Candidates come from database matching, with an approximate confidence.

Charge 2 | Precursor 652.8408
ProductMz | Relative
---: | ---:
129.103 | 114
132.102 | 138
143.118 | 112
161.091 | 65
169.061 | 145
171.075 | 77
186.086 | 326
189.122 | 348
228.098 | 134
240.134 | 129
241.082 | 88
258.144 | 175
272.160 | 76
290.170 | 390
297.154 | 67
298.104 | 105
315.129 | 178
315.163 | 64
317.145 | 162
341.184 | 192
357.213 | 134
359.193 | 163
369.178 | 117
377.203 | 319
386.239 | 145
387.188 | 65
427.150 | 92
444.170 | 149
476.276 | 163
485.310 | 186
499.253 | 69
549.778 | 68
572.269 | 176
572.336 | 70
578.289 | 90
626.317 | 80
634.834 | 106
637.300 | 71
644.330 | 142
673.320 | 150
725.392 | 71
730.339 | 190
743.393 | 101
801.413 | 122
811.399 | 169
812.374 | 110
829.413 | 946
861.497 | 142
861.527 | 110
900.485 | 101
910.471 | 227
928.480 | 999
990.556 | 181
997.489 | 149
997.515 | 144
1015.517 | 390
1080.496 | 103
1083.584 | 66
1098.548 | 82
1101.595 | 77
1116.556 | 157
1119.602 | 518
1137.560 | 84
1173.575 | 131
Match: SQEEKAGVVSTGL
Estimated confidence: 0.98
Modifications: none
Precursor mass error: +3.9 ppm
Matched intensity: 59%
Protein: HLA class II histocompatibility antigen, DR beta 5 chain (HLA-DRB5, Q30154)
Observed mass: 1303.667 Da
Residues the ladder does not order: S1-A6
Peaks accounted for:
132.102 → y1
189.122 → y2
240.134 → int(EK-H2O)
258.144 → int(EK)
272.160 → y3-H2O
290.170 → y3
317.145 → a3
359.193 → y4-H2O
369.178 → int(EEK-H2O)
377.203 → y4
387.188 → int(EEK)
476.276 → y5
499.253 → b10-H2O^2
549.778 → b11-H2O^2
578.289 → b12-H2O^2
644.330 → parent-NH3^2
673.320 → b6
730.339 → b7
801.413 → a8
811.399 → b8-H2O
812.374 → b8-NH3
829.413 → b8
900.485 → a9
910.471 → b9-H2O
928.480 → b9
997.489 → b10-H2O
1015.517 → b10
1098.548 → b11-H2O
1116.556 → b11
1173.575 → b12

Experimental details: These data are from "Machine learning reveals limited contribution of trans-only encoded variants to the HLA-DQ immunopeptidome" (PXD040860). In terms of species, the sample is from Homo sapiens. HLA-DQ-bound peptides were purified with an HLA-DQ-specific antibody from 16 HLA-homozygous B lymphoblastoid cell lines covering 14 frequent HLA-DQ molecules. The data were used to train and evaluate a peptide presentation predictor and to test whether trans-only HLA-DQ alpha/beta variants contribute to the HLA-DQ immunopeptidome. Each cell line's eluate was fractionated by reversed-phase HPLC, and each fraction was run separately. Recorded for this sample: run type: fraction series; strain: IHW09090; material: HLA-homozygous B lymphoblastoid cells; medium: RPMI with 15% fetal bovine serum and sodium pyruvate; extract: HLA-DQ-bound peptides (SPVL3 antibody affinity eluate); fraction: RP-HPLC fraction 17. No protease was used to prepare these peptides. Measured on TripleTOF 5600.